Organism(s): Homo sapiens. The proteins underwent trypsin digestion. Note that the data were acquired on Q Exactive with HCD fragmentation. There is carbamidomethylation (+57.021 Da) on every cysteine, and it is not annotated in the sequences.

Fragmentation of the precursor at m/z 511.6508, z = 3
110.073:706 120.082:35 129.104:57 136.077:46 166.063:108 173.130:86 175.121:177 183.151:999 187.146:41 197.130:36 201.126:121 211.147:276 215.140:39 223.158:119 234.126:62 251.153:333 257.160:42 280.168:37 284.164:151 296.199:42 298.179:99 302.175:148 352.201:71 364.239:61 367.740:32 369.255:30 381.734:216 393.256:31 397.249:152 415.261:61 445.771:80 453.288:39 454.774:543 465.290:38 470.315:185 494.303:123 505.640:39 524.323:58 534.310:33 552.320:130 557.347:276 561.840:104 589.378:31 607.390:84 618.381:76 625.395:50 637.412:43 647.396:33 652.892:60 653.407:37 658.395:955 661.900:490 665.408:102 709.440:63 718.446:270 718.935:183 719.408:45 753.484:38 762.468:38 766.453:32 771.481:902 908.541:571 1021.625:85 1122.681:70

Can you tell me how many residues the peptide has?
14 residues in total.

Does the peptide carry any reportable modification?
None to report.

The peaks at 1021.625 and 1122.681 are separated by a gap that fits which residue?
Subtraction gives 101.056, which matches the residue mass of threonine (T) (101.048).

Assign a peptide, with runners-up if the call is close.
* PLSLTIHLTSPVVR (prob. 99%)

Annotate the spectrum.
110.073 -> imm. H; 173.130 -> internal LS-CO; 175.121 -> y1; 183.151 -> a2; 187.146 -> internal LT-CO; 197.130 -> internal PV; 201.126 -> internal LS; 211.147 -> b2; 215.140 -> internal LT; 223.158 -> internal IH-CO; 251.153 -> internal IH; 280.168 -> b3-H2O; 284.164 -> internal SPV; 296.199 -> internal PVV; 298.179 -> b3; 302.175 -> internal SLT; 352.201 -> internal TIH; 364.239 -> internal IHL; 381.734 -> b7 2+; 393.256 -> b4-H2O; 415.261 -> internal LSLT; 445.771 -> y8-H2O 2+; 453.288 -> y4-NH3; 454.774 -> y8 2+; 465.290 -> internal LTIH; 470.315 -> y4; 494.303 -> b5-H2O; 505.640 -> precursor-H2O 3+; 557.347 -> y5; 561.840 -> y10 2+; 607.390 -> b6-H2O; 618.381 -> y11 2+; 625.395 -> b6; 652.892 -> y12-H2O 2+; 658.395 -> y6; 661.900 -> y12 2+; 709.440 -> y13-H2O 2+; 718.446 -> y13 2+; 771.481 -> y7; 908.541 -> y8; 1021.625 -> y9; 1122.681 -> y10

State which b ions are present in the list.
b2, b3, b6 and b7.

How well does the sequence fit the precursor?
Calculation gives m/z 511.6435, hence an error of +14.3 ppm.